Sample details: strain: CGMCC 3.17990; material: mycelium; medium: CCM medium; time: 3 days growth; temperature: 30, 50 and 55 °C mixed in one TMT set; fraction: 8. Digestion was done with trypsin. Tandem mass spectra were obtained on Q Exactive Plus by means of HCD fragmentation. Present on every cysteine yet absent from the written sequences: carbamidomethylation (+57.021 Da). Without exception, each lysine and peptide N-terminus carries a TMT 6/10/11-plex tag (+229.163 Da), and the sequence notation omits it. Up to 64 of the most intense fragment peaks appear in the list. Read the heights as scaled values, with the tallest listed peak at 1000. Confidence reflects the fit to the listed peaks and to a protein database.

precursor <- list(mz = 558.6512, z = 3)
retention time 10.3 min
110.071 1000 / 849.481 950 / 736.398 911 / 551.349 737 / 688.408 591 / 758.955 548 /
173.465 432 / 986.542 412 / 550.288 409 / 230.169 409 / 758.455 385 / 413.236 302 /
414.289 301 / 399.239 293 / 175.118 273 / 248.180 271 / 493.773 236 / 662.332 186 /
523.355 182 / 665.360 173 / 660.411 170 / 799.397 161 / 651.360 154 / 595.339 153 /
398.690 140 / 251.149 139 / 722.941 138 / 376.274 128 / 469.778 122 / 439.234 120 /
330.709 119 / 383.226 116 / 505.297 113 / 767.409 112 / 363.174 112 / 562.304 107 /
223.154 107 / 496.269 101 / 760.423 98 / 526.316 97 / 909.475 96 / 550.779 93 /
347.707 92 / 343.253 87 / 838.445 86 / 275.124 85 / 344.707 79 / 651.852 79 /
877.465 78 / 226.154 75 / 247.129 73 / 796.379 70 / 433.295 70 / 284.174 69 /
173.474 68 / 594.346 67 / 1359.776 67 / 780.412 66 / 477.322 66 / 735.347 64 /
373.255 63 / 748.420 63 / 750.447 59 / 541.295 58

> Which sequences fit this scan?
IAHHHLAYEVVR [high, 99%]

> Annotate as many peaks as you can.
110.071 -> imm H, 849.481 -> y7, 736.398 -> y6, 551.349 -> b3, 688.408 -> b4, 986.542 -> y8, 230.169 -> tag ion, 413.236 -> b5++, 414.289 -> b2, 175.118 -> y1, 493.773 -> y8++, 523.355 -> a3, 665.360 -> y5, 660.411 -> a4, 251.149 -> int. HL, 469.778 -> b6++, 505.297 -> b7++, 562.304 -> y9++, 223.154 -> int. HL-CO, 343.253 -> b1, 275.124 -> int. HH, 344.707 -> b4++, 247.129 -> int. HH-CO, 373.255 -> y3

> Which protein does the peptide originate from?
Tyrosine--tRNA ligase (CTHT_0059090, G0SD63, Chaetomium thermophilum), residues 385 to 396.